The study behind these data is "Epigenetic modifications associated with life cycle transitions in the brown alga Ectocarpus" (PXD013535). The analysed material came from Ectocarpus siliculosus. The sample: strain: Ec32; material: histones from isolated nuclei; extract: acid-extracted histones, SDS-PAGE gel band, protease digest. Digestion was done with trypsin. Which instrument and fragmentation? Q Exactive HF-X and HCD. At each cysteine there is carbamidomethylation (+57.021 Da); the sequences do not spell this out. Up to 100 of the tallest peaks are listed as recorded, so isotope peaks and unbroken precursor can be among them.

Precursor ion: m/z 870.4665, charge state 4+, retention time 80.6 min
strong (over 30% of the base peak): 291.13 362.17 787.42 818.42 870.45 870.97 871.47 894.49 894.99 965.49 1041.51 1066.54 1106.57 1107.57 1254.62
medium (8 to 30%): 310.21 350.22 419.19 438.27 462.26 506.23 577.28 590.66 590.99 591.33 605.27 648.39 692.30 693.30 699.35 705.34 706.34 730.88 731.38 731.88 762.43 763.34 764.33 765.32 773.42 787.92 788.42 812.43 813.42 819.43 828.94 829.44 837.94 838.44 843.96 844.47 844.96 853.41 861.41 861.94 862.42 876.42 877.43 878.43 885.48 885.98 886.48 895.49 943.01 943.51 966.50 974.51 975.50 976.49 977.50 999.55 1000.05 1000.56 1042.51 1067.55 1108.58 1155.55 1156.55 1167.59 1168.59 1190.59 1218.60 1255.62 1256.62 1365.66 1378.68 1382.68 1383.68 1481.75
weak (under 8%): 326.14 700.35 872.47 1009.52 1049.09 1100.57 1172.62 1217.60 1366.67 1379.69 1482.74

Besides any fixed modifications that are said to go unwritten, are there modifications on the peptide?
No.

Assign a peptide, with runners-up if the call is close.
LVHQGINPDKETGAILTPIVQSTTFIQDSVEK (0.99)

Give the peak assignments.
ion	m/z
internal PIV	310.21
b_3	350.22
internal PIVQ	438.27
y_4	462.26
y_5	577.28
b_6	648.39
y_6	705.34
y_6 iso1	706.34
b_14(2+)	730.88
b_14(2+) iso1	731.38
b_14(2+) iso2	731.88
b_7	762.43
b_15(2+)	787.42
b_15(2+) iso1	787.92
b_15(2+) iso2	788.42
y_7	818.42
y_7 iso1	819.43
b_16(2+)	843.96
b_16(2+) iso1	844.47
b_16(2+) iso2	844.96
b_17-H2O(2+)	885.48
b_17-H2O(2+) iso1	885.98
b_17-H2O(2+) iso2	886.48
b_17(2+)	894.49
b_17(2+) iso1	894.99
b_17(2+) iso2	895.49
b_18(2+)	943.01
b_18(2+) iso1	943.51
y_8	965.49
y_8 iso1	966.50
b_9	974.51
b_19(2+)	999.55
b_19(2+) iso1	1000.05
b_19(2+) iso2	1000.56
b_20(2+)	1049.09
y_9	1066.54
y_9 iso1	1067.55
y_10	1167.59
y_10 iso1	1168.59
y_11	1254.62
y_11 iso1	1255.62
y_11 iso2	1256.62
y_12-NH3	1365.66
y_12-NH3 iso1	1366.67
y_12	1382.68
y_12 iso1	1383.68
y_13	1481.75
y_13 iso1	1482.74

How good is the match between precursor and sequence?
+0.4 ppm, based on a calculated m/z of 870.4662.

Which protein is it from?
plant cystathionine gamma-synthase (CGL, D8LJS6), residues 20 to 51.

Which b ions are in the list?
b3, b6, b7, b9, b14, b15, b16, b17, b18, b19 and b20.

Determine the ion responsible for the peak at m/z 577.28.
That's y_5 at m/z 577.28, in other words the last 5 residues (DSVEK), charge 1+.